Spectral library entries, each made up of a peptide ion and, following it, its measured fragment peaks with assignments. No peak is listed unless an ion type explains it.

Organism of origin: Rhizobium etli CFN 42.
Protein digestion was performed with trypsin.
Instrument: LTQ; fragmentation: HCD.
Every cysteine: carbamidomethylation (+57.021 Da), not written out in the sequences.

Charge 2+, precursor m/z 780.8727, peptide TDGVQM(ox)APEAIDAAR
mz=175.120 int=14 <y1>
mz=274.105 int=18 <b3>
mz=276.103 int=4 <internal QM(ox)>
mz=317.194 int=12 <y3>
mz=345.178 int=16 <a4>
mz=373.173 int=6 <b4>
mz=421.724 int=8 <y8++>
mz=432.221 int=11 <y4>
mz=483.223 int=3 <b5-H2O>
mz=545.309 int=6 <y5>
mz=585.785 int=15 <y11-H2O++>
mz=594.791 int=3 <y11++>
mz=616.342 int=10 <y6>
mz=655.305 int=3 <b7-CH4SO>
mz=701.296 int=5 <b7-H2O>
mz=745.386 int=5 <y7>
mz=842.439 int=100 <y8>
mz=913.478 int=45 <y9>
mz=996.516 int=14 <y10-CH4SO>
mz=1060.514 int=27 <y10>
mz=1124.569 int=13 <y11-CH4SO>
mz=1171.549 int=7 <y11-NH3>
mz=1188.571 int=14 <y11>
Posterior probability: 0.99